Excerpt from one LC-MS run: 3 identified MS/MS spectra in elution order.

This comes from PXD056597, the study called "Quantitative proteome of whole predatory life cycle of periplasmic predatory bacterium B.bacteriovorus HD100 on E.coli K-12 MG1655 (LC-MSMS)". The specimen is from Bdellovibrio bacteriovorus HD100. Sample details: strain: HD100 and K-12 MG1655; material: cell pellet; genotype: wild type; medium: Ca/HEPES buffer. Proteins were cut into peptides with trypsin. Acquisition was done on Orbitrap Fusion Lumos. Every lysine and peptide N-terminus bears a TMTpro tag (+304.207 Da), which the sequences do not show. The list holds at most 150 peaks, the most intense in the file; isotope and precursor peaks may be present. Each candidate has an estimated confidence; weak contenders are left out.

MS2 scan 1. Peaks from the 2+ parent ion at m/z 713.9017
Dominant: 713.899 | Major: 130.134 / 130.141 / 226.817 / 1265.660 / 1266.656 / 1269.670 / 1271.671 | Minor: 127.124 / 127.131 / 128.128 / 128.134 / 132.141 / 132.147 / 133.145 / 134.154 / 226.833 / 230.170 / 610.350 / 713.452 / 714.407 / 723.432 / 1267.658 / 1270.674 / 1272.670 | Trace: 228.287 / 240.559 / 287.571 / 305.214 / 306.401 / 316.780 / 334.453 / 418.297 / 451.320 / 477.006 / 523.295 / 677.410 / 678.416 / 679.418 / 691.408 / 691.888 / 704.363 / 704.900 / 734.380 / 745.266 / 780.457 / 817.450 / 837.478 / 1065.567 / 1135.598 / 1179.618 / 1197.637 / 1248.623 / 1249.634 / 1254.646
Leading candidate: GFTLGGQSTVR - probable, 90%
Modifications: only the fixed ones
Formula: C56[13C]7H104N16[15N]2O19
Neutral mass: 1425.789 Da
Order not fixed by the main ion series: F2-T3, Q7-R11
What each peak is: reporter = 127.124, reporter = 127.131, reporter = 128.128, reporter = 128.134, reporter = 130.134, reporter = 130.141, reporter = 132.141, reporter = 132.147, reporter = 133.145, reporter = 134.154, tag ion = 305.214, b3 = 610.350, y7 = 704.363, precursor-H2O++ = 704.900, precursor++ = 713.899, precursor++ 13C = 714.407, b4 = 723.432, b5 = 780.457, y8 = 817.450, b6 = 837.478, y10 = 1065.567, b9-H2O = 1135.598

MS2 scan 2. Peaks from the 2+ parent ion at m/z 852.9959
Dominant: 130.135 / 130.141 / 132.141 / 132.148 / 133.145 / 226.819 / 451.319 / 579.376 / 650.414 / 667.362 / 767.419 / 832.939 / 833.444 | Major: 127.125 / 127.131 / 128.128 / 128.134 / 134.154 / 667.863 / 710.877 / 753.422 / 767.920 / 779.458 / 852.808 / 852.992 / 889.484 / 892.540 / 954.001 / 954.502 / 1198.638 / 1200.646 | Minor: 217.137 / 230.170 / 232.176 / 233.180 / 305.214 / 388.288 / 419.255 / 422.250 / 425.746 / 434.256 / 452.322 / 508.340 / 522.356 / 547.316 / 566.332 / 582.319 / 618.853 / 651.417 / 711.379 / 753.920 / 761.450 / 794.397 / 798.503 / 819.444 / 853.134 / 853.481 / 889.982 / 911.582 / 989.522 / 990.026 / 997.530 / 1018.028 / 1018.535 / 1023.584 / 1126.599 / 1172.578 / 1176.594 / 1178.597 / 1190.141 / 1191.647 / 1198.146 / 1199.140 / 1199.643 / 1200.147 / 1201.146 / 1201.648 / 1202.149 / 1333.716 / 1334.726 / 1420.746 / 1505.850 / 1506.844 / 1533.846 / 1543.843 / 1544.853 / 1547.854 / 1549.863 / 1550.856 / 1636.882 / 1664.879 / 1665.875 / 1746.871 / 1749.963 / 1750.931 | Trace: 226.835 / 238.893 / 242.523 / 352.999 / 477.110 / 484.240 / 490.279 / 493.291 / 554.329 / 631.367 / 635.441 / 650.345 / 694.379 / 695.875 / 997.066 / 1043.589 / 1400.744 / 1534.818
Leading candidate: NYPDIYALK - probable, 90%
Modifications: only the fixed ones
Formula: C68[13C]14H127N13[15N]4O21
Neutral mass: 1703.977 Da
Order not fixed by the main ion series: P3-D4, A7-L8
What each peak is: reporter = 127.125, reporter = 127.131, reporter = 128.128, reporter = 128.134, reporter = 130.135, reporter = 130.141, reporter = 132.141, reporter = 132.148, reporter = 133.145, reporter = 134.154, tag ion = 305.214, b1 = 419.255, y1 = 451.319, y1 13C = 452.322, a2 = 554.329, b2 = 582.319, y3 = 635.441, b4 = 794.397, y4 = 798.503, precursor++ = 852.992, b5-H2O = 889.484, y5 = 911.582
Likely interfering peptide: NQFRPLASDSLMIEAGAK, charge 3, m/z 852.81; its peaks: y2 = 522.356, b2 = 547.316, y3 = 579.376, y4 = 650.414, b3 = 694.379, y5 = 779.458, y6 = 892.540, y7 = 1023.584, b9 = 1333.716, b10 = 1420.746, b12 = 1664.879

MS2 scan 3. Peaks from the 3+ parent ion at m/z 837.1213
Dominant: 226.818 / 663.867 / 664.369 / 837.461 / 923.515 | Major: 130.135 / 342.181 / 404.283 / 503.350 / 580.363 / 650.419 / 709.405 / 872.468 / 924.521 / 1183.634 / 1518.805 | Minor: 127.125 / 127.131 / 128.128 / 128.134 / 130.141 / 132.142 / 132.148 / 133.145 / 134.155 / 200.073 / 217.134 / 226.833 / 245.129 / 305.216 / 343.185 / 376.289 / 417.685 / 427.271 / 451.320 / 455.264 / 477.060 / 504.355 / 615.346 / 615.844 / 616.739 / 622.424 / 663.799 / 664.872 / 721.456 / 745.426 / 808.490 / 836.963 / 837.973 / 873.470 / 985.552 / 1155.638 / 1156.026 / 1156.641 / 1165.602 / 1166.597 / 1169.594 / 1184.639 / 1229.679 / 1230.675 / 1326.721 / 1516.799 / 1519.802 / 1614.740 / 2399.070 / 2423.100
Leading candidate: VVFASDPYPPFIYEEK - secure, 99%
Modifications: only the fixed ones
Formula: C109[13C]14H179N19[15N]4O32
Neutral mass: 2508.342 Da
Order not fixed by the main ion series: P7-Y8, P10-F11
What each peak is: reporter = 127.125, reporter = 127.131, reporter = 128.128, reporter = 128.134, reporter = 130.135, reporter = 130.141, reporter = 132.142, reporter = 132.148, reporter = 133.145, reporter = 134.155, internal PF-CO = 217.134, internal PF = 245.129, tag ion = 305.216, internal PPF = 342.181, internal PPF 13C = 343.185, a1 = 376.289, b1 = 404.283, y1 = 451.320, internal PPFI = 455.264, b2 = 503.350, b2 13C = 504.355, y2 = 580.363, y7++ = 615.346, a3 = 622.424, b3 = 650.419, y8++ = 663.867, y8++ 13C = 664.369, y8++ 13C2 = 664.872, y3 = 709.405, b4 = 721.456, b5 = 808.490, y4 = 872.468, y4 13C = 873.470, b6 = 923.515, b6 13C = 924.521, y5 = 985.552, a8 = 1155.638, a8 13C = 1156.641, b8 = 1183.634, b8 13C = 1184.639, y7 = 1229.679, y7 13C = 1230.675, y8 = 1326.721